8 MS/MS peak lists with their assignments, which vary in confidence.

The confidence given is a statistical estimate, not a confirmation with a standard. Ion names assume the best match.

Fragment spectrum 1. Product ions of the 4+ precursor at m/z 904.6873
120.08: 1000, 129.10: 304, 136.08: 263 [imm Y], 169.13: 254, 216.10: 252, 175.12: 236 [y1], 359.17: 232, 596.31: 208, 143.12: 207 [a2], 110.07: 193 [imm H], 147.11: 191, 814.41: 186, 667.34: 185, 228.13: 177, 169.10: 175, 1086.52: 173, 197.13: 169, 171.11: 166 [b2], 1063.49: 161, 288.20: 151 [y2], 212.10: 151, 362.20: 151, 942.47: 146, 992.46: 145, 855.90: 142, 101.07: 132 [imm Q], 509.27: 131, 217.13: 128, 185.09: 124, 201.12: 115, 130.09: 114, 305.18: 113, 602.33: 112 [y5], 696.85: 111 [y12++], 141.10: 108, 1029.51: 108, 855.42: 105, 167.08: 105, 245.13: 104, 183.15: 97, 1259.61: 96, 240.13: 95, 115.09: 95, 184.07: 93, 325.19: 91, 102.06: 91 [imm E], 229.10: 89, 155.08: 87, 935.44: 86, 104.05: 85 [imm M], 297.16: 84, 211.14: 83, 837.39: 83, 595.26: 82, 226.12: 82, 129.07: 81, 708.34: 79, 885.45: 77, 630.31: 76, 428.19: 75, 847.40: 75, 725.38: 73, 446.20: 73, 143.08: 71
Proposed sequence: GLINNYSTLNTN(deam)APIRT(ph)PMAPAQEDHIANEIR
Probability: 15%
Alternatives: GLIN(deam)NYSTLNTNAPIRT(ph)PMAPAQEDHIANEIR (10%); GLINN(deam)YSTLNTNAPIRT(ph)PMAPAQEDHIANEIR (10%); GLINNYSTLN(deam)TNAPIRT(ph)PMAPAQEDHIANEIR (5%); other (60%)

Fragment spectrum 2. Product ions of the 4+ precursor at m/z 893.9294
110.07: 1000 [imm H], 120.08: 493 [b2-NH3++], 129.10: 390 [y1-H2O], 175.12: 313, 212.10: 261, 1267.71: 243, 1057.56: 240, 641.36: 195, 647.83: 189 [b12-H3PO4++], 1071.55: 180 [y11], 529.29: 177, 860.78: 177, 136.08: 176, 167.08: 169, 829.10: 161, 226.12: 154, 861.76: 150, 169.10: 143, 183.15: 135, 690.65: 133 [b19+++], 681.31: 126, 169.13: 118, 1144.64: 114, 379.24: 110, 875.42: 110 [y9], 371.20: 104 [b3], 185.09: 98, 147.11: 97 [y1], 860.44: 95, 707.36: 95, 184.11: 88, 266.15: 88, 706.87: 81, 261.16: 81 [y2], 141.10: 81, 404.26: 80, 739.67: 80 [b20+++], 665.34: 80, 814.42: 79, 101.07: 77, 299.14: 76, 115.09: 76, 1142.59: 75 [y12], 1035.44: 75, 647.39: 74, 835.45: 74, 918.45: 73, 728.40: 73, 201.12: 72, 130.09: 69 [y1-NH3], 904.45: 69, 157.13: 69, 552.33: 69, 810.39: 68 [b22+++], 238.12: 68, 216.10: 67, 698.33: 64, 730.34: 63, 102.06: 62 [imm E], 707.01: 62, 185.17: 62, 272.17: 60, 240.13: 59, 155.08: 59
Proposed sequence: RVDGLGNIRDES(ph)PANGNSHFIVAPVSGGGNEINK as its M+2 isotope
Probability: 65%
Alternatives: RVDGLGNIRDESPAN(deam)GNS(ph)HFIVAPVSGGGNEINK as its M+1 isotope (15%); other (20%)

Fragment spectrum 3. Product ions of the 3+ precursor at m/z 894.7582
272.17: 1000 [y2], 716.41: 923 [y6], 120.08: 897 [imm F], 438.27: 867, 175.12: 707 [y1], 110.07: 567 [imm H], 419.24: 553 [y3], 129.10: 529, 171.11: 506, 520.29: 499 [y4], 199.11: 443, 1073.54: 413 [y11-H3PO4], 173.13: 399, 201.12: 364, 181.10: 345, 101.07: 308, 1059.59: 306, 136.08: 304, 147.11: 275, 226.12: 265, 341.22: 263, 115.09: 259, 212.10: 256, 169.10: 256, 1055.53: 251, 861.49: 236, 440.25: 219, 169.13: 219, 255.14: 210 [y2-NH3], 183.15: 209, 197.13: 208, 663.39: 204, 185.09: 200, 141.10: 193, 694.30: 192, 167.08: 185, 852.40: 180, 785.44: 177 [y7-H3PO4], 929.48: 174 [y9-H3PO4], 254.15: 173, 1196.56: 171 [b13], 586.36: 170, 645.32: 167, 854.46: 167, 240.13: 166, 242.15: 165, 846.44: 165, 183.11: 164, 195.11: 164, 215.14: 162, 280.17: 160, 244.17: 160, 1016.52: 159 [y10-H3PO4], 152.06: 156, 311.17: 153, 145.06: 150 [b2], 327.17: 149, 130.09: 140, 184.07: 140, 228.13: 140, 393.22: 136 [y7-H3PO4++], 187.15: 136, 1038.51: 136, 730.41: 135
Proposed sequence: GSDGATLAHDLSALSLGSGSS(ph)PVTFPR as its M+2 isotope
Probability: 90%
Alternatives: none close
Mods: phosphorylation on S21
Backbone bonds with an ion: 7 of 26
Protein's organism: Neurospora crassa

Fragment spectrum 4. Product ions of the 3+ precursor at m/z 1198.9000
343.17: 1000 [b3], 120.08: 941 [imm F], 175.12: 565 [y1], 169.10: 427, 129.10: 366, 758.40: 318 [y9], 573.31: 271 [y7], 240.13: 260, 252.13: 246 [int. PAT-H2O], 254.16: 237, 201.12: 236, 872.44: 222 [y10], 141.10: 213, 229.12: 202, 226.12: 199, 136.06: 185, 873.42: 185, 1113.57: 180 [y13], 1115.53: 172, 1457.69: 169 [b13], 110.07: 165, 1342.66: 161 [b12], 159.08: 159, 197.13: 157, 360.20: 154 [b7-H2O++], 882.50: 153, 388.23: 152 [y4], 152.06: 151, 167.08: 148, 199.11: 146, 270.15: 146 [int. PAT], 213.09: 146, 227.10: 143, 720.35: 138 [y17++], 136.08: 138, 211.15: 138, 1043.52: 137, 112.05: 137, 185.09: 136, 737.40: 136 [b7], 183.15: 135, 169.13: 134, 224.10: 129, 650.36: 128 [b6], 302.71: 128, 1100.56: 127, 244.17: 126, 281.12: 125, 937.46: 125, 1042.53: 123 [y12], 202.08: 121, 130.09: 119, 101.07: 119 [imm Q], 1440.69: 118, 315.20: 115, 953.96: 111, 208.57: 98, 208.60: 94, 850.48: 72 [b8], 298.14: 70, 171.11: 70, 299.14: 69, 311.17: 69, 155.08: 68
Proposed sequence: RADPPLSLGC(cam)FQDPATLFS(ph)PGGDAGLNGQGGAGGVR as its M+2 isotope
Probability: 70%
Alternatives: RADPPLSLGC(cam)FQDPAT(ph)LFSPGGDAGLNGQGGAGGVR as its M+2 isotope (15%); other (15%)
Localization is not certain.
Protein's organism: Neurospora crassa

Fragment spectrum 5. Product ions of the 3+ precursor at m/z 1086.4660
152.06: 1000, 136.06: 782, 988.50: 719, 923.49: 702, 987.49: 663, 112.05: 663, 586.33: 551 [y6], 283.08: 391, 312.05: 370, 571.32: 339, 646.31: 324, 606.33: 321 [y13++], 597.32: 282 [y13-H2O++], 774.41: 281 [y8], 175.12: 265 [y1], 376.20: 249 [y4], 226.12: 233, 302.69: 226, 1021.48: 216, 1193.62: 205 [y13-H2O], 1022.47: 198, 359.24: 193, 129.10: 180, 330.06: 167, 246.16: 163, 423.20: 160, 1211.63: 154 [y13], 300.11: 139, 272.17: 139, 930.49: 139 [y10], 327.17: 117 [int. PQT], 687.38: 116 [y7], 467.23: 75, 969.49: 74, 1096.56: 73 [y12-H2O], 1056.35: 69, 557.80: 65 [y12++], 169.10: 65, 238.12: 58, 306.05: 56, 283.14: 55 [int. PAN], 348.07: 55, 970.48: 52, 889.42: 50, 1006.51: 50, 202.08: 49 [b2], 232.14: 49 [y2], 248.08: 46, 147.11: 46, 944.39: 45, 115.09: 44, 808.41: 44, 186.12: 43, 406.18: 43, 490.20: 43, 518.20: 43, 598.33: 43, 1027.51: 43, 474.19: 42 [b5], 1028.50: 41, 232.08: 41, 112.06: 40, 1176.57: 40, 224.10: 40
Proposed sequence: SNTNGS(ph)SNGAAPANGT(ph)PQTSAPPSGVSTPIGSGR as its M+1 isotope
Probability: 5%
Alternatives: SNTNGSS(ph)NGAAPANGT(ph)PQTSAPPSGVSTPIGSGR as its M+1 isotope (5%); SNTNGS(ph)SNGAAPANGTPQTS(ph)APPSGVSTPIGSGR as its M+1 isotope (5%); SNTNGS(ph)SNGAAPANGTPQTSAPPS(ph)GVSTPIGSGR as its M+1 isotope (5%); other (80%)
Localization is not certain.

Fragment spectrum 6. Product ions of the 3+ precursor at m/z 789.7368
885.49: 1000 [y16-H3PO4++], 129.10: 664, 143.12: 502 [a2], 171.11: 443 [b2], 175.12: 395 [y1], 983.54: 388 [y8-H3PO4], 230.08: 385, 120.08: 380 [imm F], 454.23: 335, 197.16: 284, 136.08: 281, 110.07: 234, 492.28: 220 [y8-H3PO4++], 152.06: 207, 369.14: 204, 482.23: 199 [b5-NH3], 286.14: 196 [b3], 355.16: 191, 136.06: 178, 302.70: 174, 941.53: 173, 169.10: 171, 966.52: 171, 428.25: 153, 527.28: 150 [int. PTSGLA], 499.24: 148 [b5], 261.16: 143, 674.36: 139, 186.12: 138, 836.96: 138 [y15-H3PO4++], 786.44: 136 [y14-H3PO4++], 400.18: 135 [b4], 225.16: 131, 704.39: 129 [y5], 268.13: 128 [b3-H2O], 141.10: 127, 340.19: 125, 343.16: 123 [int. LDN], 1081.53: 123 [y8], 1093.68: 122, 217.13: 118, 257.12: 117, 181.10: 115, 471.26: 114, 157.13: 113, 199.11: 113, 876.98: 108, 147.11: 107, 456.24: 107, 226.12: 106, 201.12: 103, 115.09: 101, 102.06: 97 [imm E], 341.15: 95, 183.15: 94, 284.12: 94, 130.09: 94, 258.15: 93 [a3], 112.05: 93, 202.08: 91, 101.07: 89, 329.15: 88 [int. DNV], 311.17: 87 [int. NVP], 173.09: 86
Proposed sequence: GLDNVPTSGLAFIPLS(ph)PFRER as its M+1 isotope
Probability: 90%
Alternatives: none close
Mods: phosphorylation on S16
Backbone bonds with an ion: 7 of 20
Protein's organism: Neurospora crassa

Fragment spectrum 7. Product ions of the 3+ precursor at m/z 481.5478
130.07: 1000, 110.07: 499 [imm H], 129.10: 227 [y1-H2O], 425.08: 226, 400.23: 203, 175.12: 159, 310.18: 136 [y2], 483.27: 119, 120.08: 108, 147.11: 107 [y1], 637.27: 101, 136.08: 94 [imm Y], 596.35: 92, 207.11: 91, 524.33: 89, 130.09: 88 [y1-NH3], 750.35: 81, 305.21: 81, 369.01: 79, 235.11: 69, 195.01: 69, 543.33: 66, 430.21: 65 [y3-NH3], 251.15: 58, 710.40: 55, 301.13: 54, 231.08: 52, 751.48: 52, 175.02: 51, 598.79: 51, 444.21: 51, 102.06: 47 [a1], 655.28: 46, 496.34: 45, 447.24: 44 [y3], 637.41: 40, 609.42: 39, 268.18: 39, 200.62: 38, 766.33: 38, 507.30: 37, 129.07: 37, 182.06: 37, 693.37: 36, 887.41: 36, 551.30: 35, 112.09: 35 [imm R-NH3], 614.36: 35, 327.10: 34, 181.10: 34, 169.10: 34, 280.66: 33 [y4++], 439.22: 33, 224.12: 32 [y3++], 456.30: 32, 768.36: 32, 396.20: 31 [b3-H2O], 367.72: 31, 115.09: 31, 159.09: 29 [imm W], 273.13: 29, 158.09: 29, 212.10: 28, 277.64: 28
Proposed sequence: EQRWS(ph)DLHYK as its M+1 isotope
Probability: 65%
Alternatives: other (35%)

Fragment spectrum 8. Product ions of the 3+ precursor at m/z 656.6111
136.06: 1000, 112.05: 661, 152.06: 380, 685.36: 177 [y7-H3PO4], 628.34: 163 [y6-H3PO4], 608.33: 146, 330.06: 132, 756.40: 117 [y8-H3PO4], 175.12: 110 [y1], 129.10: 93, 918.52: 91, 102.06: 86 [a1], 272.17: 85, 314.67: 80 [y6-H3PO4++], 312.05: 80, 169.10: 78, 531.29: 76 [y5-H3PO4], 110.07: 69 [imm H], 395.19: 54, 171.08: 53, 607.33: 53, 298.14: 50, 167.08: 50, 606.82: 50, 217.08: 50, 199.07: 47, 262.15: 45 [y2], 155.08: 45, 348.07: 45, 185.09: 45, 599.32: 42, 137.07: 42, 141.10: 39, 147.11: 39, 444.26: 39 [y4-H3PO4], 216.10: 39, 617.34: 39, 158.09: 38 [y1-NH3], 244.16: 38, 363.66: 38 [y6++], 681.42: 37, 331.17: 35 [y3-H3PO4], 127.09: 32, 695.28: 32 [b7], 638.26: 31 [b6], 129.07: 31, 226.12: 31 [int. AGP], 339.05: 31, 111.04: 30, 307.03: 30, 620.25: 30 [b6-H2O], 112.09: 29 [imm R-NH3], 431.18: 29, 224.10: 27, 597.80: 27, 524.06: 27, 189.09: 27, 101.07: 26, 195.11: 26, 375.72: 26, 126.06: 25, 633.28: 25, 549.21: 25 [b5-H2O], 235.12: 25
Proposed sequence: EGHNEAGTTSEAGPSLS(ph)SR as its M+1 isotope
Probability: 75%
Alternatives: EGHNEAGTTSEAGPS(ph)LSSR as its M+1 isotope (15%); EGHNEAGTTSEAGPSLSS(ph)R as its M+1 isotope (5%)
Localization is not certain.
Protein's organism: Neurospora crassa

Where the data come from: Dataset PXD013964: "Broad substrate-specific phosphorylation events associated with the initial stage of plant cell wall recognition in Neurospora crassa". The sample comes from Neurospora crassa. Digestion: trypsin. The data come from Q Exactive.